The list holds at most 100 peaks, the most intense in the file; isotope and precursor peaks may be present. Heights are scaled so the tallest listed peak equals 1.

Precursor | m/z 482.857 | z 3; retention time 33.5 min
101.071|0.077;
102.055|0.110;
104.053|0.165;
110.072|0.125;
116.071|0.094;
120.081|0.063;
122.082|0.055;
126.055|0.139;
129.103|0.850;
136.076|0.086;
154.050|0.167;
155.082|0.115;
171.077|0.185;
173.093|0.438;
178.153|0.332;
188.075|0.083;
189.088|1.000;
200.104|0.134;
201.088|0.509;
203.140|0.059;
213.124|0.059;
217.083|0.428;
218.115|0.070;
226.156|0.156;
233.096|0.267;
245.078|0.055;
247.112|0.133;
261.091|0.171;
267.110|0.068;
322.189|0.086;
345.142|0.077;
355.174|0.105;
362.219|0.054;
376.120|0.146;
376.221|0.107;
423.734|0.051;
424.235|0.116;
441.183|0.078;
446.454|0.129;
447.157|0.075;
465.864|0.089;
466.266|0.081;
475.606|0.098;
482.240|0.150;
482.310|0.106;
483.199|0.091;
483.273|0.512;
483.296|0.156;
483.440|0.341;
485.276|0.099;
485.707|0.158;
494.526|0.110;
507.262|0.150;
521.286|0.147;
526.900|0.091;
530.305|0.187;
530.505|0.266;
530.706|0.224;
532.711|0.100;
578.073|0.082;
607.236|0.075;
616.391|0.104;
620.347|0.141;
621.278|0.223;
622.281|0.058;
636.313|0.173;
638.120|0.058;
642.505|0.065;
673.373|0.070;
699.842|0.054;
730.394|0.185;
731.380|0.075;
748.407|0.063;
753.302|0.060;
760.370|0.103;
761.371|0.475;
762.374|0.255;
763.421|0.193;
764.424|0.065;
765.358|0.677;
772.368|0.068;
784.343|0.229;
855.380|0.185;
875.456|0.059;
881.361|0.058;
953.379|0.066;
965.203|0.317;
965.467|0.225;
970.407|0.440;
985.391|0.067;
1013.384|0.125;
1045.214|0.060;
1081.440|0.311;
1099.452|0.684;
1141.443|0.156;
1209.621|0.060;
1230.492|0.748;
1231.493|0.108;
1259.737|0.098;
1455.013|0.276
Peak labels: 218.12 y2+ | 355.17 y3+ | 621.28 y5+ | 784.34 y6+ | 855.38 y7+ | 970.41 y8+ | 485.71 y8++ | 1099.45 y9+ | 1230.49 y10+ | 217.08 b2+ | 200.10 y2-H2O+ | 201.09 y2-NH3+ | 953.38 y8-NH3+ | 1081.44 y9-H2O+ | 607.24 y10-NH3++ | 189.09 a2+ | 376.12 int. MED | 447.16 int. MEDA | 101.07 imm(Q) | 102.06 imm(E) | 104.05 imm(M) | 110.07 imm(H) | 136.08 imm(Y) | 622.28 y5+ isotope | 1231.49 y10+ isotope
Top candidate: SEMEDAYHEHQA (0.99)
Mods: none
Molecular formula: C59H83N17O24S
Monoisotopic mass: 1445.5518 Da
Protein match: Splicing factor, proline- and glutamine-rich (SFPQ, P23246)
Location: 521-532
Measured neutral mass: 1445.549 Da
Stretches of unproven order: S1-E2, H8-E9, Q11-A12
Likely interfering peptide: SEQIMKTGA, 2+, precursor 482.74. Ions: 345.14 b3+ | 376.22 y4+ | 507.26 y5+ | 620.35 y6+ | 748.41 y7+

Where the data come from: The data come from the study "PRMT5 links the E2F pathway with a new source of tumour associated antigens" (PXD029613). Sample source (organism): Homo sapiens. Experimental condition: strain: HCT116; material: colon cancer cells. No enzymatic digestion preceded the measurement of these peptides. Acquisition instrument: Orbitrap Fusion Lumos.